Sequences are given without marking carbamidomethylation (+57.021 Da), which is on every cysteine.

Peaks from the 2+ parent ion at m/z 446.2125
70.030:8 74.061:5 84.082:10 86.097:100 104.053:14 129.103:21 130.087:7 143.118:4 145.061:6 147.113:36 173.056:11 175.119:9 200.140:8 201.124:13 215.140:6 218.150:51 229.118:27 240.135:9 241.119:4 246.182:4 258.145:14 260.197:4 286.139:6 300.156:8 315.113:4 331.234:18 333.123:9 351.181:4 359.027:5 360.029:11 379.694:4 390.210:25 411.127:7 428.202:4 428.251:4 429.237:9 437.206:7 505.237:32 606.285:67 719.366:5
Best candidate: N[+0.9840]GLTDSQR, 98%
Chemical formula: C34H58N12O16 | Mass error: +1.2 ppm | Share of listed intensity explained: 50% | Bond coverage: 5 of 7 | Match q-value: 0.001 | Protein: Nucleolar protein 12 (NOP12, Q08208) | Protein positions: 385-392 | Protein's organism: Saccharomyces cerevisiae | Measured neutral mass: 890.410 Da | Residues the ladder does not order: N1-G2, S6-Q7
Annotation: 74.061 (immonium T), 86.097 (immonium L/I), 145.061 (a2), 173.056 (b2), 175.119 (y1), 215.140 (internal-LT), 258.145 (a3), 286.139 (b3), 351.181 (y6-H2O++), 379.694 (y7-H2O++), 390.210 (y3), 437.206 (prec-H2O++), 505.237 (y4), 606.285 (y5), 719.366 (y6)

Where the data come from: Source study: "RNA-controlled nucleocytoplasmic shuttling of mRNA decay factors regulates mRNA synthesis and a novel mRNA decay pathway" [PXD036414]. Source organism: Saccharomyces cerevisiae. Recorded for this sample: treatment: anti-FLAG pull-down (bait Xrn1-FLAG); extract: SDS-PAGE in-gel tryptic digest. Digestion: trypsin. The mass spectrometer used was Q Exactive, with HCD as the fragmentation method.